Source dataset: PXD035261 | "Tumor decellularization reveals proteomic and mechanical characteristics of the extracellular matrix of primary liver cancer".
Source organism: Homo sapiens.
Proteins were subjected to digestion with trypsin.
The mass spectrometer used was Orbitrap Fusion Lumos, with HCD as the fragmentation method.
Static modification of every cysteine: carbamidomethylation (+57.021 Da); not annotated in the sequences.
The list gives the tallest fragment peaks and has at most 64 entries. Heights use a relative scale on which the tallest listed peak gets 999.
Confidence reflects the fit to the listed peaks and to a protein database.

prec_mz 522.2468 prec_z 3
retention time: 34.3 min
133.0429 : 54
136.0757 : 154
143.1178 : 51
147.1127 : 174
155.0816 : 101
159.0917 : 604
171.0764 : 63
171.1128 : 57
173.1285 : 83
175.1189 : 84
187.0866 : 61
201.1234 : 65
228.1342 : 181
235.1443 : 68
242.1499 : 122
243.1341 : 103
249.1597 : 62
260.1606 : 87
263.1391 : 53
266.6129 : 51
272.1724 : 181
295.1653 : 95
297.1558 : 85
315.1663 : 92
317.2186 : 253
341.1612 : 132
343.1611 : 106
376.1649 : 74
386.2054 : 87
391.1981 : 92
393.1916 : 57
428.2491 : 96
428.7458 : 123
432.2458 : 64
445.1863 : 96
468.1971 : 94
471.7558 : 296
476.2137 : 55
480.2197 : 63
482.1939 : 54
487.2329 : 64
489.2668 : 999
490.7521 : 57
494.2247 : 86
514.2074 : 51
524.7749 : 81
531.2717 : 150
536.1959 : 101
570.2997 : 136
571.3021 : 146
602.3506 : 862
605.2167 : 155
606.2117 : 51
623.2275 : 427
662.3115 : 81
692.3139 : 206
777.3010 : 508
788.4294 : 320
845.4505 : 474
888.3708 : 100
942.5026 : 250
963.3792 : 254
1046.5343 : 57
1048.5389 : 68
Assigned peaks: 147.1127 -> y1, 317.2186 -> y3, 432.2458 -> y4, 489.2668 -> y5, 602.3506 -> y6, 788.4294 -> y7, 845.4505 -> y8, 942.5026 -> y9, 471.7558 -> y9++, 376.1649 -> b3, 536.1959 -> b4, 623.2275 -> b5, 777.3010 -> b7, 963.3792 -> b8, 482.1939 -> b8++, 386.2054 -> y7-NH3++, 605.2167 -> b5-H2O, 143.1178 -> internal-IG-CO, 155.0816 -> internal-PG, 171.1128 -> internal-IG, 341.1612 -> internal-PGW, 343.1611 -> internal-IGDG, 133.0429 -> immonium C(cam), 159.0917 -> immonium W
Rank 1: KCSCSPGWIGDGIK
Assignment confidence: confident
PTMs: only the fixed ones; Formula: C66H105N19O21S2; Calculated monoisotopic mass: 1563.7174 Da; Error: +0.8 ppm; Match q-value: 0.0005; Taxon: Homo sapiens; Measured neutral mass: 1563.719 Da; Termini: one end was not made by the enzyme; Order taken from the database: K1-S3, G12-I13